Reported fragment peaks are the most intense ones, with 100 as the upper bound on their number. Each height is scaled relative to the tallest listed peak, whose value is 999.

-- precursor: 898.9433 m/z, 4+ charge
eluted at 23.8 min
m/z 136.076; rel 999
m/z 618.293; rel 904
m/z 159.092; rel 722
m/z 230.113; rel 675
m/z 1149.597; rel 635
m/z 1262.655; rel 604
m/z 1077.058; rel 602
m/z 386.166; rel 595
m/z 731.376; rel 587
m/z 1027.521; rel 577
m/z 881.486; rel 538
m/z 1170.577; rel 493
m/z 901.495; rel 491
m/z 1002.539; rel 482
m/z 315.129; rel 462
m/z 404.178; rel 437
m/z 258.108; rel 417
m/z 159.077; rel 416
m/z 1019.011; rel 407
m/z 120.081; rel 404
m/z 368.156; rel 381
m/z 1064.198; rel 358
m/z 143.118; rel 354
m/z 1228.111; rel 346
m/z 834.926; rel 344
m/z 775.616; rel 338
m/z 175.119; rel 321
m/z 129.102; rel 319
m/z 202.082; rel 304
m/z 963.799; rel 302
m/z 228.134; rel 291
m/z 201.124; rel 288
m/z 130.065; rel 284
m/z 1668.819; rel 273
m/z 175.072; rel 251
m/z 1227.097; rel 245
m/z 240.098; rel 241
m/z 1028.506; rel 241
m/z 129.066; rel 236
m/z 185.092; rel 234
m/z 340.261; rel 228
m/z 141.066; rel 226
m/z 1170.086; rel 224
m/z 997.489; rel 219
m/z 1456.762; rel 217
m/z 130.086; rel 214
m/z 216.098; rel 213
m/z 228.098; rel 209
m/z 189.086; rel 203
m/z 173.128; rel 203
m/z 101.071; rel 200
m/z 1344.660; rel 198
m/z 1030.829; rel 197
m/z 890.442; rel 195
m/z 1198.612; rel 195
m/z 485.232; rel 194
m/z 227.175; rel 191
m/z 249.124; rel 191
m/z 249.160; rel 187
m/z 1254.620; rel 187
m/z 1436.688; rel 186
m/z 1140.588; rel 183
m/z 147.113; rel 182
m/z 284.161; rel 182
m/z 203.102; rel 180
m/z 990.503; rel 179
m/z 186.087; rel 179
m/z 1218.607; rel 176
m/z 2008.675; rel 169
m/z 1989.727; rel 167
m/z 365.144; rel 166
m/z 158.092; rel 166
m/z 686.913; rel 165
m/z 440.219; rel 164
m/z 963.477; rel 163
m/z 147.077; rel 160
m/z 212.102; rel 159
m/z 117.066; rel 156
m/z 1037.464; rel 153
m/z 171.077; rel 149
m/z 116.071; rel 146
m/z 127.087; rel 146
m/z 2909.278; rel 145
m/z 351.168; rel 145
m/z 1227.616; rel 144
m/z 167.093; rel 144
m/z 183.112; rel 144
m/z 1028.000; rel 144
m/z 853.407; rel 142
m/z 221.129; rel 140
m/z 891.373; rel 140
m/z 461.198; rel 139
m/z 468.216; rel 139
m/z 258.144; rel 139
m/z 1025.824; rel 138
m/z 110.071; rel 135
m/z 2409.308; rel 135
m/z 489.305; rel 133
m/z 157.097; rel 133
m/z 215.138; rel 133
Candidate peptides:
#1 SSTGAVTTSNYANWVQEKPDH(cam)LFTGLIGGTNNR | 70%
#2 none of these | 30%
Observed mass: 3591.744 Da
Marked peaks: 101.071 imm(Q), 110.071 imm(H), 120.081 imm(F), 129.066 GA internal, 136.076 imm(Y), 141.066 TG-H2O internal, 147.077 a2+, 158.092 y1-NH3+, 159.077 TG internal, 159.092 imm(W), 171.077 ST-H2O internal, 173.128 VT-CO internal, 175.072 b2+, 175.119 y1+, 183.112 VT-H2O internal, 185.092 TT-H2O internal, 186.087 AN internal, 189.086 ST internal, 201.124 VT internal, 202.082 SN internal, 203.102 TT internal, 212.102 TGA-H2O internal, 216.098 TN internal, 221.129 FT-CO internal, 227.175 LI internal, 228.134 VQ internal, 230.113 TGA internal, 249.124 FT internal, 258.108 b3-H2O+, 258.144 EK internal, 315.129 b4-H2O+, 365.144 SNY internal, 386.166 b5-H2O+, 404.178 b5+, 485.232 b6-H2O+, 618.293 y6+, 731.376 y7+, 834.926 y15++, 901.495 y9+, 963.477 y17++, 1002.539 y10+, 1019.011 y18-NH3++, 1027.521 y18++, 1030.829 y27+++, 1064.198 b30+++, 1077.058 y19++, 1149.597 y11+, 1170.086 y20++, 1218.607 y21-NH3++, 1227.097 y21++, 1262.655 y22++, 1456.762 y13+, 1668.819 y15+

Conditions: Enzymatic digestion was performed using trypsin. Setup: Q Exactive HF, HCD.